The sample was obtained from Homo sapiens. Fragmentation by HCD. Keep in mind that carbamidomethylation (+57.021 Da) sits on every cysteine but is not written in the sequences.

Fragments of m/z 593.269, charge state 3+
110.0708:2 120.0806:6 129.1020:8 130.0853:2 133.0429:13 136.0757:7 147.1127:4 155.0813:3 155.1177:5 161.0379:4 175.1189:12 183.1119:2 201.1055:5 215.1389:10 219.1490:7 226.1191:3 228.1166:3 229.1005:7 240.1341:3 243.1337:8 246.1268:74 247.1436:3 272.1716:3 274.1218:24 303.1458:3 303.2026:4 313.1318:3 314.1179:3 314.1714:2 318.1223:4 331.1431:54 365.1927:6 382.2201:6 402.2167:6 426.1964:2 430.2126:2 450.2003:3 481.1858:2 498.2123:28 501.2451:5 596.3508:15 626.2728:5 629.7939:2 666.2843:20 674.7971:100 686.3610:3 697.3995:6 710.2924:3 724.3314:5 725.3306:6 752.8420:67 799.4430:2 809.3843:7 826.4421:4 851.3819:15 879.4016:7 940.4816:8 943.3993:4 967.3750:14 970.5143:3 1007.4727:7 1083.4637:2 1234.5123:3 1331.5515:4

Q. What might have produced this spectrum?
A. CLGVPGARPCPDYCR
Est. probability: 99%

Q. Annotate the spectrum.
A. y1 = 175.1189, y3 = 498.2123, y5 = 710.2924, y7 = 967.3750, y10(2+) = 626.2728, y11(2+) = 674.7971, y12(2+) = 724.3314, y13(2+) = 752.8420, y14(2+) = 809.3843, b2 = 274.1218, b3 = 331.1431, b4 = 430.2126, y2-17 = 318.1223, y3-17 = 481.1858, y10-17 = 1234.5123, y11-17 = 1331.5515, y11-17(2+) = 666.2843, b3-18 = 313.1318, a1 = 133.0429, a2 = 246.1268, a3 = 303.1458, a4 = 402.2167, internal-PG = 155.0813, internal-PGA = 226.1191, internal-PGAR = 382.2201, immonium Y = 136.0757